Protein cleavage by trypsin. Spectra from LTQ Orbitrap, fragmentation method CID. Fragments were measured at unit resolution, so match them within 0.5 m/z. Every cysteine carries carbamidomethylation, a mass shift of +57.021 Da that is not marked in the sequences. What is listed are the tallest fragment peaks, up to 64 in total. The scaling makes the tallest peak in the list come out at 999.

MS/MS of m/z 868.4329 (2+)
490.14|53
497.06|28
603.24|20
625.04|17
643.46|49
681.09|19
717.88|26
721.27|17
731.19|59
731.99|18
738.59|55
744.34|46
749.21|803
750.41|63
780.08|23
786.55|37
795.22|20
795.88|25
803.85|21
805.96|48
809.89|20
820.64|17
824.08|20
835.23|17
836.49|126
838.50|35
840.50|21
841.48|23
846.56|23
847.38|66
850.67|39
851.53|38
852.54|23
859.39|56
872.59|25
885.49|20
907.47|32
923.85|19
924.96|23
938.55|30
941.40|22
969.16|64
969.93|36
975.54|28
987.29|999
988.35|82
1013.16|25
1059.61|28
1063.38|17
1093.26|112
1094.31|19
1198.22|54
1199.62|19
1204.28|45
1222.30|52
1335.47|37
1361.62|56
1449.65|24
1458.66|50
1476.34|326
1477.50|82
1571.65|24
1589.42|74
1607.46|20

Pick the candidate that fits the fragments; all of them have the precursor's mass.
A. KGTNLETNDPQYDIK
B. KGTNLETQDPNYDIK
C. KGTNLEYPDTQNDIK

B, that is, KGTNLETQDPNYDIK.

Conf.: firm, 99%
Assigned peaks:
497.06  b5-17
731.19  y6-18
744.34  b7
749.21  y6
859.39  precursor-18^2
969.16  b9-18
987.29  b9
988.35  b9 M+1
1093.26  y9
1094.31  y9 M+1
1198.22  b11
1204.28  y10-18
1222.30  y10
1335.47  y11
1361.62  b12
1449.65  y12
1476.34  b13
1477.50  b13 M+1
1571.65  b14-18
1607.46  y14